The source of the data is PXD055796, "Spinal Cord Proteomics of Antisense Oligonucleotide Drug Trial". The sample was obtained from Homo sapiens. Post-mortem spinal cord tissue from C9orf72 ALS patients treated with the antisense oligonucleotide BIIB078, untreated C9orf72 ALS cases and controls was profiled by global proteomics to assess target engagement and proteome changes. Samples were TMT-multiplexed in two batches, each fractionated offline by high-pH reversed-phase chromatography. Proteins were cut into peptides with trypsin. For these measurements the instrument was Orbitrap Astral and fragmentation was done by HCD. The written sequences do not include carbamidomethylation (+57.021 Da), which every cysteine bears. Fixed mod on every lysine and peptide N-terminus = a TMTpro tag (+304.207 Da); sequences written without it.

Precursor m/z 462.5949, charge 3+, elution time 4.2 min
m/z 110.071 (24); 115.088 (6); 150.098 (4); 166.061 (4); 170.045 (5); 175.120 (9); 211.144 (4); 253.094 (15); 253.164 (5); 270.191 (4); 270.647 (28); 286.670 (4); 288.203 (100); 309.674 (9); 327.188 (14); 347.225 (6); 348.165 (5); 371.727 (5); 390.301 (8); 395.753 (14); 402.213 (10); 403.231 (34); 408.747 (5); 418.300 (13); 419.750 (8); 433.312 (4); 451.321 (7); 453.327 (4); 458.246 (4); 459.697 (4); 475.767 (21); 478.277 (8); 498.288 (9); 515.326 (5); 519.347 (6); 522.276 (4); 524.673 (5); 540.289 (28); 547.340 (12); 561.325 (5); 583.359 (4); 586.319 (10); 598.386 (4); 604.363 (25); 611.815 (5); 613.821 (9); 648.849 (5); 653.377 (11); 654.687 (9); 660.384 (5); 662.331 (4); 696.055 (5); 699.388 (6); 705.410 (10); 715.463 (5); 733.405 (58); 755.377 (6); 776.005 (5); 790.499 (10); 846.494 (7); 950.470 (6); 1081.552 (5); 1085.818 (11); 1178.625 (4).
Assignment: LEGELHDLR [secure]
Mods: only the fixed ones
Theoretical neutral mass: 1384.7635 Da
Precursor error: -0.5 ppm
Share of listed intensity explained: 59%
Protein's organism: Homo sapiens
Peptide ends: one end was not made by the enzyme
Stretches of unproven order: none
Ions assigned: y2 at 288.203, b4 at 733.405, y3 at 403.231, y4 at 540.289, y4^2 at 270.647, b3 at 604.363, imm(H) at 110.071, internal HD at 253.094, y5^2 at 327.188, b1 at 418.300, b2 at 547.340, y5 at 653.377, a4 at 705.410, y1 at 175.120, a1 at 390.301, b5 at 846.494, a2 at 519.347, y8-H2O at 950.470, y2-H2O at 270.191, y4-H2O at 522.276